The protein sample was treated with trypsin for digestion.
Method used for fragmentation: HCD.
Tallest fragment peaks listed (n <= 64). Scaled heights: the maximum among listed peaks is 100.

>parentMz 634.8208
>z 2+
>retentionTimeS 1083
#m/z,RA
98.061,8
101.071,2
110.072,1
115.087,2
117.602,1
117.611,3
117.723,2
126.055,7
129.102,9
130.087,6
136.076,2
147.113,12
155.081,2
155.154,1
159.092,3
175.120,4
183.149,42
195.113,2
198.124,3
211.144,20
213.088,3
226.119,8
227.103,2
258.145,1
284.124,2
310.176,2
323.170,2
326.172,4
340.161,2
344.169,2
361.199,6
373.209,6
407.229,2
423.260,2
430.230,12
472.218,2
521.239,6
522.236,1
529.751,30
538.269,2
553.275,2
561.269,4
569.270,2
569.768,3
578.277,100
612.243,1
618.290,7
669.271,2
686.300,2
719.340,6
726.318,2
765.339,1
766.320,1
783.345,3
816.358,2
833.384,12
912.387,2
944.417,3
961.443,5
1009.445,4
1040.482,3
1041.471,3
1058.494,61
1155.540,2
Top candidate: LPPQNTGMGPEK - firm
Mods: none | Molecular formula: C54H89N15O18S | Theoretical neutral mass: 1267.6231 Da | Error: +3.1 ppm | Matched intensity: 83% | Backbone bonds with an ion: 10 of 11 | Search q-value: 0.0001 | Order not fixed by the main ion series: P10-E11
Explained peaks:
y1	147.113
y3	373.209
y4	430.230
y5	561.269
y6	618.290
y7	719.340
y8	833.384
y9	961.443
y10	1058.494
y10²⁺	529.751
y11	1155.540
y11²⁺	578.277
b2	211.144
y1-H2O	129.102
y1-NH3	130.087
y2-H2O	258.145
y8-NH3	816.358
y9-NH3	944.417
y9-H2O²⁺	472.218
y10-H2O	1040.482
y10-NH3	1041.471
y10-NH3²⁺	521.239
y11-H2O²⁺	569.270
y11-NH3²⁺	569.768
a2	183.149
internal GP	155.081
internal PP	195.113
internal PQ-CO	198.124
internal PQ	226.119
internal PE	227.103
internal GPE	284.124
internal PPQ	323.170
internal PQN	340.161
immonium Q	101.071